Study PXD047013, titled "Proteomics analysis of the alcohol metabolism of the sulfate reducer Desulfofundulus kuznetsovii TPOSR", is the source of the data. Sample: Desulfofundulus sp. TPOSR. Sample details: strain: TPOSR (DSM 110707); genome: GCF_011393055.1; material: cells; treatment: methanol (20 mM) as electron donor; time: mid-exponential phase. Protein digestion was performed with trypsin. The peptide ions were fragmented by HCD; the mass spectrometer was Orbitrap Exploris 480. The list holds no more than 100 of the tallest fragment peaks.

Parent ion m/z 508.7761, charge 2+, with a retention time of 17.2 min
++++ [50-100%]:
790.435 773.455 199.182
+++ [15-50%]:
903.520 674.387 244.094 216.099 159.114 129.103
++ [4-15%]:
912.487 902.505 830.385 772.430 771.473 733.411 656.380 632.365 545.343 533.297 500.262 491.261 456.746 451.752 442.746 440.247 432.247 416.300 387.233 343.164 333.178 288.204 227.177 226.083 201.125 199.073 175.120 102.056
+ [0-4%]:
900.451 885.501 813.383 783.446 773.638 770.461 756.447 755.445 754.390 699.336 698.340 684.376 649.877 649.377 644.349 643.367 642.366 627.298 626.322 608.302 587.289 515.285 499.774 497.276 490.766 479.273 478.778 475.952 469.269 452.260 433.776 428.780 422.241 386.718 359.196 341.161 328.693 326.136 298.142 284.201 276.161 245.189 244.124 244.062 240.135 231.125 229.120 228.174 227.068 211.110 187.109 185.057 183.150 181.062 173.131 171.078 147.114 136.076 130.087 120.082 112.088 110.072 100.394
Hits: {"NEVEEKLR": "99%"}
Modified residues: none
Theoretical neutral mass: 1015.5298 Da
Mass error: +7.7 ppm
Explained intensity: 37%
Cleavages seen: 7 of 7
Observed mass: 1015.538 Da
Stretches of unproven order: none
Ions assigned: 175.120 is y1 +R, 288.204 is y2 +L, 416.300 is y3 +K, 545.343 is y4 +E, 674.387 is y5 +E, 773.455 is y6 +V, 387.233 is y6^2+, 902.505 is y7 +E, 451.752 is y7^2+, 244.094 is b2 +NE, 343.164 is b3 +V, 656.380 is y5-H2O, 328.693 is y5-H2O^2+, 755.445 is y6-H2O, 442.746 is y7-H2O^2+, 226.083 is b2-H2O, 227.068 is b2-NH3, 326.136 is b3-NH3, 216.099 is a2, 499.774 is p-H2O^2+, 500.262 is p-NH3^2+, 102.056 is immonium E, 112.088 is immonium R-NH3